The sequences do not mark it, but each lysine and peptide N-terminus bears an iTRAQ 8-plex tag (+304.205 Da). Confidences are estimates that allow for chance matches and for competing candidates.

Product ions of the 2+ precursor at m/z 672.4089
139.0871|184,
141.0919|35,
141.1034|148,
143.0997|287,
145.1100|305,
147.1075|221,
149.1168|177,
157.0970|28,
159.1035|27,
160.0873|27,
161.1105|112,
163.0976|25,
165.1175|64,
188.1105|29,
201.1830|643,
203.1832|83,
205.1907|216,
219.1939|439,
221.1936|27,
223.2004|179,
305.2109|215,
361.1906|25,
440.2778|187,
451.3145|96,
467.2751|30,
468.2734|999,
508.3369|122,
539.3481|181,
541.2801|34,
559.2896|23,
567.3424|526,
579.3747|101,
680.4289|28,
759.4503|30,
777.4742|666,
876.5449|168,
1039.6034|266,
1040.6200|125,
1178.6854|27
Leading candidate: YVPTAGK
Reliability: 99%
Modifications: only the fixed ones
Chemical formula: C48[13C]14H102N14[15N]2O16
Monoisotopic mass: 1342.8070 Da
Precursor error: -2.8 ppm
Intensity explained: 46%
Neutral mass: 1342.803 Da
Order not fixed by the main ion series: none
Fragment annotation:
305.2109	intact tag
440.2778	a_1
451.3145	y_1
468.2734	b_1
508.3369	y_2
539.3481	a_2
567.3424	b_2
579.3747	y_3
680.4289	y_4
777.4742	y_5
876.5449	y_6

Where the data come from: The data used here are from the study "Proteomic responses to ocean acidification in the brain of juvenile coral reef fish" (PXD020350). Taxon: Acanthochromis polyacanthus. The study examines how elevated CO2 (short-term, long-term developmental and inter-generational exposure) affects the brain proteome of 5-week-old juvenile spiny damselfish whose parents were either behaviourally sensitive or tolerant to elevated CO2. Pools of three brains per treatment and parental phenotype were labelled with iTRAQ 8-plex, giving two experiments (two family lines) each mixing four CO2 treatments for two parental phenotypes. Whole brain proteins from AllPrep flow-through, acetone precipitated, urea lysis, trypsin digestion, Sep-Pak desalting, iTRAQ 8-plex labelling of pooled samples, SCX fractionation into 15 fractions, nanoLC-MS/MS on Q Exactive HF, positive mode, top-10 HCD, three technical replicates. Sample details: material: whole brain; time: juvenile, 5 weeks old; extract: protein, tryptic peptides, SCX fractionated; mixed channels: control and elevated CO2 (short-term, long-term, inter-generational) for sensitive and tolerant parental phenotypes. Proteins were proteolysed with trypsin. Data acquired on Q Exactive HF.